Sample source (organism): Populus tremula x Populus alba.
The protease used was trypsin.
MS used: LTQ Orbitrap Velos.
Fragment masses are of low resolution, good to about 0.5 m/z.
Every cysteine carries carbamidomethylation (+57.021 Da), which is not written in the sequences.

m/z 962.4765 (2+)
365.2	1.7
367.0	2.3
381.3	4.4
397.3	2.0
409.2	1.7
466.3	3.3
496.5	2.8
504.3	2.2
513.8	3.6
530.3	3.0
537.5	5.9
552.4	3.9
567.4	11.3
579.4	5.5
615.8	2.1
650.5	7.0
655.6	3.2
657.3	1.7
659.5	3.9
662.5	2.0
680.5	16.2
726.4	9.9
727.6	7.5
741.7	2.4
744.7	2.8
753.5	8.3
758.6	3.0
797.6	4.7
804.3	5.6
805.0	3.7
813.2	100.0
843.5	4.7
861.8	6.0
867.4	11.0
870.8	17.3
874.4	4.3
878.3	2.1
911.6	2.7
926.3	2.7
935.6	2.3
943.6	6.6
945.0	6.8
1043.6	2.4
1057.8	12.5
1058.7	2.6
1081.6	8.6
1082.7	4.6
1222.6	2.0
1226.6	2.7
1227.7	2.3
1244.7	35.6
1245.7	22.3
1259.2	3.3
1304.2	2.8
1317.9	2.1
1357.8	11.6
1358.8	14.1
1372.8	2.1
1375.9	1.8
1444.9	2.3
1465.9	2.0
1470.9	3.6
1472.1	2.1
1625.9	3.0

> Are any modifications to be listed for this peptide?
Nope.

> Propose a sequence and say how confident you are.
ALDPGLIYDVNSNDYVR (confidence 99%)

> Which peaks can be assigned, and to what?
ion	m/z
y4	552.4
y6	753.5
y7	867.4
y9	1081.6
y10	1244.7
y11	1357.8
y14^2	813.2
y15^2	870.8
b4	397.3
b6	567.4
b7	680.5
b8	843.5
b10	1057.8
b13	1372.8
y10-H2O	1226.6
b7-H2O	662.5
b10 iso1	1058.7
y9 iso1	1082.7
y10 iso1	1245.7

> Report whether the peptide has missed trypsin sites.
Count: 0.

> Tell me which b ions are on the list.
b4, b6, b7, b8, b10 and b13.

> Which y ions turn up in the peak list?
y4, y6, y7, y9, y10, y11, y14 and y15.